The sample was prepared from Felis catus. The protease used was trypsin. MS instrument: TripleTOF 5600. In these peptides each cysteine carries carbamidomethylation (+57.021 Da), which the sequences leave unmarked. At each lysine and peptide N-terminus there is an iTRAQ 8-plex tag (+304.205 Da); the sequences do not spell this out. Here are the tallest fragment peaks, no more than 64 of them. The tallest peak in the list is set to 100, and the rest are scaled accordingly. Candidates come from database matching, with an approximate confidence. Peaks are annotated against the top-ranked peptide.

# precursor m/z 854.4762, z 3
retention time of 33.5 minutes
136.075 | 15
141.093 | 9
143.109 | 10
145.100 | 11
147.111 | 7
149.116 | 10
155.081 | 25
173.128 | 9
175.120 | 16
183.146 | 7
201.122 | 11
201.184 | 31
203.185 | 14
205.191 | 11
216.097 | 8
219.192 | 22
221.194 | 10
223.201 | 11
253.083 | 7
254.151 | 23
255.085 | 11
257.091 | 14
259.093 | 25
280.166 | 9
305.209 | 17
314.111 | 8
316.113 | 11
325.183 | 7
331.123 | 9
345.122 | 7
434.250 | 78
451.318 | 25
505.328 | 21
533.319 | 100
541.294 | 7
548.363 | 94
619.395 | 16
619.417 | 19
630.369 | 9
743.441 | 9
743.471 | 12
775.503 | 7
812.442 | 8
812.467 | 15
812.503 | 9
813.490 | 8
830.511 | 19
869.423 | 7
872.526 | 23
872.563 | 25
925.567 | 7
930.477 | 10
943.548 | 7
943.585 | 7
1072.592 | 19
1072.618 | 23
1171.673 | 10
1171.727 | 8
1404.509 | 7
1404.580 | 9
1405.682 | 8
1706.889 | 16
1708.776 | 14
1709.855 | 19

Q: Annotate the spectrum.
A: 451.318 is y1 | 548.363 is y2 | 619.417 is y3 | 775.503 is y5 | 872.563 is y6 | 434.250 is b1 | 533.319 is b2 | 630.369 is b3 | 743.471 is b4 | 943.585 is b6 | 1072.618 is b7 | 1171.673 is b8 | 812.467 is b5-H2O | 925.567 is b6-H2O | 505.328 is a2 | 155.081 is internal-PG | 173.128 is internal-IS-CO | 201.122 is internal-IS | 216.097 is internal-SQ | 254.151 is internal-PGV | 331.123 is internal-SQD

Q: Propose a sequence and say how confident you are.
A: EVPISLEVSQDSTPGVAPK
Chance of being right: 99%
Alternatives: none

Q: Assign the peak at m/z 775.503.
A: You are looking at y5 at m/z 775.503, which corresponds to the last 5 residues (GVAPK), charge 1+.